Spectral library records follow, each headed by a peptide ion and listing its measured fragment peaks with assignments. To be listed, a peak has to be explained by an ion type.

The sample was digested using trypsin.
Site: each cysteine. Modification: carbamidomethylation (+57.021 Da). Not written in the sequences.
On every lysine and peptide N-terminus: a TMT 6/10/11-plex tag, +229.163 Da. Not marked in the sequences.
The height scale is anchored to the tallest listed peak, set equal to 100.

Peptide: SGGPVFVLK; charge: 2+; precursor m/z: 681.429
m/z 120.079 (I 23.7) (imm. F)
m/z 155.081 (I 7.8) (int. GP)
m/z 169.133 (I 28.5) (int. PV-CO)
m/z 197.126 (I 9.9) (int. PV)
m/z 230.170 (I 100.0) (intact tag)
m/z 317.198 (I 10.8) (b1)
m/z 374.222 (I 20.7) (b2)
m/z 376.274 (I 49.4) (y1)
m/z 431.242 (I 17.7) (b3)
m/z 489.358 (I 55.4) (y2)
m/z 528.298 (I 11.9) (b4)
m/z 588.427 (I 26.4) (y3)
m/z 599.371 (I 17.9) (a5)
m/z 627.363 (I 56.2) (b5)
m/z 672.422 (I 27.1) (precursor-H2O^2)
m/z 735.492 (I 42.2) (y4)
m/z 746.435 (I 8.4) (a6)
m/z 774.431 (I 49.9) (b6)
m/z 834.572 (I 17.5) (y5)
m/z 873.505 (I 30.5) (b7)
m/z 931.613 (I 33.6) (y6)
m/z 986.579 (I 22.4) (b8)
m/z 988.638 (I 14.9) (y7)
m/z 1045.643 (I 16.0) (y8)
Confidence: 99%